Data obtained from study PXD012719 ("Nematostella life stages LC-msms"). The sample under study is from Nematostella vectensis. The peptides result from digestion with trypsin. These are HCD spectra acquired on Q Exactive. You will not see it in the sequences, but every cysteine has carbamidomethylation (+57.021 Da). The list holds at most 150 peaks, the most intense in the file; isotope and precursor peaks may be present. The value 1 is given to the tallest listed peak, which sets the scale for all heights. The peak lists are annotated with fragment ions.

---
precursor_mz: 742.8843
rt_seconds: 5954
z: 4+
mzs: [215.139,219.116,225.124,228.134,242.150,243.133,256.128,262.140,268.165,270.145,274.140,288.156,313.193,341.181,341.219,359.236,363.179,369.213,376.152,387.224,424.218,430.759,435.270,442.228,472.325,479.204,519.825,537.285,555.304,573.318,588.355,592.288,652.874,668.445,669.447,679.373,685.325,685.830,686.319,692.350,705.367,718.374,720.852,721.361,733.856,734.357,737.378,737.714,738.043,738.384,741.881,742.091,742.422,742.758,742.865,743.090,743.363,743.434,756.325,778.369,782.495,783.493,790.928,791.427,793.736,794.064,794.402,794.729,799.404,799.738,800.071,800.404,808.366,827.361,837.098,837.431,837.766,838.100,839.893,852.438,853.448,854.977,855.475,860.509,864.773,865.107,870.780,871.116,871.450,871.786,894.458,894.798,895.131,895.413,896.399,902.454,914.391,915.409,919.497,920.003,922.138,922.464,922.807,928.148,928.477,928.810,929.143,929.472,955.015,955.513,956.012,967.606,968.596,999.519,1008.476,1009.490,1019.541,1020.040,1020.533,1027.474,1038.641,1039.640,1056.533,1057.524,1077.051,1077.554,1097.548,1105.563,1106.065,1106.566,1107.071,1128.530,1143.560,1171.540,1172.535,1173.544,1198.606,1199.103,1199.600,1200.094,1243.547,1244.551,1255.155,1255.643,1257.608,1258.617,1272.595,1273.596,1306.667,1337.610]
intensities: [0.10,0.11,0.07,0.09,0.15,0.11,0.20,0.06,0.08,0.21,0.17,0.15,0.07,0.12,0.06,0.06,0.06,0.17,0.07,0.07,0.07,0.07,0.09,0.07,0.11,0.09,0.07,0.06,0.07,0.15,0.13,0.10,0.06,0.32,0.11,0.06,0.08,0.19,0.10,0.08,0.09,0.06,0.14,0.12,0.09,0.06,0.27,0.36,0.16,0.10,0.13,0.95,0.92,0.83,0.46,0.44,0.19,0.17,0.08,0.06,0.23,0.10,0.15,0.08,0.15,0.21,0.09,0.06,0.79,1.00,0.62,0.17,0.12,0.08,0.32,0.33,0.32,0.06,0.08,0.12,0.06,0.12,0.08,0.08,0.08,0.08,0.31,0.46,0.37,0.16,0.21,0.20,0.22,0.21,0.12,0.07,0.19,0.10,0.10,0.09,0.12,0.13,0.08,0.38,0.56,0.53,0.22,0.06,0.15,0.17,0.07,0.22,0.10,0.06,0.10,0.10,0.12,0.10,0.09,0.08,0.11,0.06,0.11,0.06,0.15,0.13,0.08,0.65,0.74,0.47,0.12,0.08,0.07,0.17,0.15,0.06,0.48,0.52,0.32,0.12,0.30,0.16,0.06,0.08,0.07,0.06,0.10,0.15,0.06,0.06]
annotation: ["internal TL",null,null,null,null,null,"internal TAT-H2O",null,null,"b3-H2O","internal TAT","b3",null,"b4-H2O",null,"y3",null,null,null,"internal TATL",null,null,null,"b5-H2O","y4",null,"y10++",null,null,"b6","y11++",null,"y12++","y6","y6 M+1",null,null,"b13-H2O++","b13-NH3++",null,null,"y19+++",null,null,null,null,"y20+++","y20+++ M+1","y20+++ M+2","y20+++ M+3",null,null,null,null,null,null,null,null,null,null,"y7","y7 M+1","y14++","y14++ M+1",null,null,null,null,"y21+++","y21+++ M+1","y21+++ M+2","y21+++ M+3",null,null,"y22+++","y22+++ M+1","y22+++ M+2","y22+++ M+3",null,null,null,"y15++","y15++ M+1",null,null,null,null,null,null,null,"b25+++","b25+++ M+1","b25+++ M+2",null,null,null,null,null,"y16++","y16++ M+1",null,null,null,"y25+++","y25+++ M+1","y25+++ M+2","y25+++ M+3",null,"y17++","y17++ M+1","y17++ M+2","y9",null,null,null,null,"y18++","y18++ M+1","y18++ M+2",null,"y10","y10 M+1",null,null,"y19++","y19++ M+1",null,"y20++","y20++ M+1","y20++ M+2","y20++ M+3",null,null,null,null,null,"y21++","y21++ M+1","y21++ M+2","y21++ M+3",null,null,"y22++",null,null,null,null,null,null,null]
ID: SVTATLWGDEAEKFEEHAGKNPVLAIR
ID confidence: 99%
Chemical formula: C132H206N36O42; Mass error: -0.3 ppm; Explained intensity: 55%; Bond coverage: 20 of 26; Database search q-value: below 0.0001
Likely co-fragmented peptide: INNSGFFILSCGR [z=2] - b2 228.134, y4 479.204, y5 592.288, y6 705.367, y7 852.438, y9 1056.533, y10 1143.560, y11 1257.608